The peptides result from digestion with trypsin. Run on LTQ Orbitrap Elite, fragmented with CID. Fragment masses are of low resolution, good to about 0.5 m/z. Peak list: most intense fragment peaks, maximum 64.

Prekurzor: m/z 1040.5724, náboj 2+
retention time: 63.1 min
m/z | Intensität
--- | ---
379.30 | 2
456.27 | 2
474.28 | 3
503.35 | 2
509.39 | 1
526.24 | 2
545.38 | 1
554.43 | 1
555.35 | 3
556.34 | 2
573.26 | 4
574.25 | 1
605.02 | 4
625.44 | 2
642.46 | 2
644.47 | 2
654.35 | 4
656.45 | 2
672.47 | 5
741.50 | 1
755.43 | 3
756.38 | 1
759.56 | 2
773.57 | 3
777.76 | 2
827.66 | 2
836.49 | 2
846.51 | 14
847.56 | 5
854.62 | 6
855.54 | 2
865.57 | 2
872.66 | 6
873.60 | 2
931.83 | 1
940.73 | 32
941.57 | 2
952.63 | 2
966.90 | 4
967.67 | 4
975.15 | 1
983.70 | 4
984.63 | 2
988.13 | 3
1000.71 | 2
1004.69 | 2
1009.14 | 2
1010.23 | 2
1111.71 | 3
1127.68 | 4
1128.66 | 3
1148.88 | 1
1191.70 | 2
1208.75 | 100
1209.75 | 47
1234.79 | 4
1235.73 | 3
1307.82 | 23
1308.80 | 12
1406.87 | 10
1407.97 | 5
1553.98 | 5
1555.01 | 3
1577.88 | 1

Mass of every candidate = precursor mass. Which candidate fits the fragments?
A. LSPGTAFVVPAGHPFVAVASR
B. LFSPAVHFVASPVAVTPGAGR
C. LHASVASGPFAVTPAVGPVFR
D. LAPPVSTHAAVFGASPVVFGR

Selected: A, LSPGTAFVVPAGHPFVAVASR.

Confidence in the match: 99%
Peak assignments:
b5: 456.27
y5: 503.35
b6-H2O: 509.39
y12(2+): 605.02
b7-H2O: 656.45
b8-H2O: 755.43
b8-H2O isotope: 756.38
b8: 773.57
y15(2+): 777.76
y8: 846.51
y8 isotope: 847.56
b9-H2O: 854.62
b9: 872.66
b9 isotope: 873.60
y19(2+): 940.73
b10-NH3: 952.63
y9: 983.70
y9 isotope: 984.63
y11: 1111.71
y12: 1208.75
y12 isotope: 1209.75
b13: 1234.79
b13 isotope: 1235.73
y13: 1307.82
y13 isotope: 1308.80
y14: 1406.87
y14 isotope: 1407.97
y15: 1553.98
y15 isotope: 1555.01